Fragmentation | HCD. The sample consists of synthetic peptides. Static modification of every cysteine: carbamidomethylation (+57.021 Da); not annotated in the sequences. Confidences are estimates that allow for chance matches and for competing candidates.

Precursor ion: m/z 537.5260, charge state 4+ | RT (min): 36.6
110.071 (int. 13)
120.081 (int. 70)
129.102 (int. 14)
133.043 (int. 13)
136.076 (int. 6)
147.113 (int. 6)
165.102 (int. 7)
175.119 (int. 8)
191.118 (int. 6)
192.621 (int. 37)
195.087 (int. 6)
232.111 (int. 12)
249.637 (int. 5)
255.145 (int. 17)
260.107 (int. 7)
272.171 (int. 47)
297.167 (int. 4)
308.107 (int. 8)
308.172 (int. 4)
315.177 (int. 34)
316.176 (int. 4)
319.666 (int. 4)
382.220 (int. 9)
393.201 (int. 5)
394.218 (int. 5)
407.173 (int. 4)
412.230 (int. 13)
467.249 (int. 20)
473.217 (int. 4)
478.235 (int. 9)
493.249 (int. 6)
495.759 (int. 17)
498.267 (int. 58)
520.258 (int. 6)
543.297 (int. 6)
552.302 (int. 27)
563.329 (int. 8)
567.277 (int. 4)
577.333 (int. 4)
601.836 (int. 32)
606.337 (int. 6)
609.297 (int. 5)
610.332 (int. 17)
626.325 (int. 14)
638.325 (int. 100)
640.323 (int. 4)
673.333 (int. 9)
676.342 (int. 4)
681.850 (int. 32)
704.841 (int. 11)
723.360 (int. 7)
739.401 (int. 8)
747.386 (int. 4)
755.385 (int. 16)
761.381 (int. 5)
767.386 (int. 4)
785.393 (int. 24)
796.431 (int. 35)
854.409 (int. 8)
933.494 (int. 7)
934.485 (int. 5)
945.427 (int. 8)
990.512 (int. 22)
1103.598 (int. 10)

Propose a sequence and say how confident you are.
- RASPPEFCVLGHGLQPEPR | 99%

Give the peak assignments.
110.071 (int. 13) [imm(H)]
120.081 (int. 70) [imm(F)]
129.102 (int. 14) [unassigned]
133.043 (int. 13) [imm(C(cam))]
136.076 (int. 6) [unassigned]
147.113 (int. 6) [unassigned]
165.102 (int. 7) [unassigned]
175.119 (int. 8) [y1+]
191.118 (int. 6) [unassigned]
192.621 (int. 37) [unassigned]
195.087 (int. 6) [internal GH]
232.111 (int. 12) [internal CV-CO]
249.637 (int. 5) [y4++]
255.145 (int. 17) [b5++]
260.107 (int. 7) [internal CV]
272.171 (int. 47) [y2+]
297.167 (int. 4) [b3-H2O+]
308.107 (int. 8) [internal FC]
308.172 (int. 4) [internal LGH]
315.177 (int. 34) [b3+]
316.176 (int. 4) [unassigned]
319.666 (int. 4) [b6++]
382.220 (int. 9) [unassigned]
393.201 (int. 5) [b7++]
394.218 (int. 5) [b4-H2O+]
407.173 (int. 4) [internal FCV]
412.230 (int. 13) [b4+]
467.249 (int. 20) [y8++]
473.217 (int. 4) [b8++]
478.235 (int. 9) [unassigned]
493.249 (int. 6) [unassigned]
495.759 (int. 17) [y9++]
498.267 (int. 58) [y4+]
520.258 (int. 6) [internal FCVL]
543.297 (int. 6) [y10-H2O++]
552.302 (int. 27) [y10++]
563.329 (int. 8) [unassigned]
567.277 (int. 4) [unassigned]
577.333 (int. 4) [unassigned]
601.836 (int. 32) [y11++]
606.337 (int. 6) [unassigned]
609.297 (int. 5) [y5-NH3+]
610.332 (int. 17) [a6+]
626.325 (int. 14) [y5+]
638.325 (int. 100) [b6+]
640.323 (int. 4) [unassigned]
673.333 (int. 9) [y12-NH3++]
676.342 (int. 4) [unassigned]
681.850 (int. 32) [y12++]
704.841 (int. 11) [b13++]
723.360 (int. 7) [unassigned]
739.401 (int. 8) [unassigned]
747.386 (int. 4) [unassigned]
755.385 (int. 16) [y13++]
761.381 (int. 5) [b14++]
767.386 (int. 4) [b7-H2O+]
785.393 (int. 24) [b7+]
796.431 (int. 35) [y7+]
854.409 (int. 8) [unassigned]
933.494 (int. 7) [y8+]
934.485 (int. 5) [unassigned]
945.427 (int. 8) [b8+]
990.512 (int. 22) [y9+]
1103.598 (int. 10) [y10+]